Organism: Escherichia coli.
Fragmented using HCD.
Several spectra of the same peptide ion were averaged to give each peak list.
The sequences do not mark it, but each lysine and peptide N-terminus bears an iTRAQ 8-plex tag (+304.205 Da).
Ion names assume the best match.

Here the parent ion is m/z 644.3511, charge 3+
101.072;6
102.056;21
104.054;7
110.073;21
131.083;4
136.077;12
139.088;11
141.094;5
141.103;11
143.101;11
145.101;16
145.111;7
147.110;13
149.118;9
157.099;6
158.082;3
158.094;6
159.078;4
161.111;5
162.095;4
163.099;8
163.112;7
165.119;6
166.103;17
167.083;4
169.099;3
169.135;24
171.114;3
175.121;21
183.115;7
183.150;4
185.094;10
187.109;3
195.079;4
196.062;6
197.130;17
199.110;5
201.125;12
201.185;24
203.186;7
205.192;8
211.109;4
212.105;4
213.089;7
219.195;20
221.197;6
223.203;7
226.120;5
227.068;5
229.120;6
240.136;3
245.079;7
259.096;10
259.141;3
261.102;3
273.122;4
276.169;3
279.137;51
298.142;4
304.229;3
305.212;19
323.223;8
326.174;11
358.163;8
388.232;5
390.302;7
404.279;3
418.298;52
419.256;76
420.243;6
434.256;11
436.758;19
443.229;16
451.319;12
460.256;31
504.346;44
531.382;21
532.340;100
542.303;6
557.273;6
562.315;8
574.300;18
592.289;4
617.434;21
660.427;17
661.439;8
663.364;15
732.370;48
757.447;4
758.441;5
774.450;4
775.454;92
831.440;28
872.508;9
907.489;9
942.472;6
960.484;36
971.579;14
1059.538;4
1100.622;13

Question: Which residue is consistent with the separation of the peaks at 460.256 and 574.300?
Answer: The two peaks differ by 114.044; this matches asparagine (N), residue mass 114.043.

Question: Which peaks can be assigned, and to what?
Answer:
* 175.12 = y1
* 276.17 = y2
* 460.26 = y4
* 574.30 = y5
* 732.37 = y7
* 831.44 = y8
* 960.48 = y9
* 1059.54 = y10
* 418.30 = b1
* 531.38 = b2
* 660.43 = b3
* 775.45 = b4
* 872.51 = b5
* 971.58 = b6
* 1100.62 = b7
* 158.09 = y1-NH3
* 259.14 = y2-NH3
* 443.23 = y4-NH3
* 557.27 = y5-NH3
* 279.14 = y5-NH3²⁺
* 942.47 = y9-H2O
* 757.45 = b4-H2O
* 390.30 = a1
* 273.12 = SAN internal
* 326.17 = PVE internal
* 358.16 = LED internal
* 102.06 = imm(E)
* 305.21 = tag ion
* 661.44 = b3+i

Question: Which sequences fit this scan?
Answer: LLEDPVEVSANPSTR
Certainty: 99%

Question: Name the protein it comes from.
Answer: ATP-dependent RNA helicase SrmB (srmB, P21507), residues 203 to 217.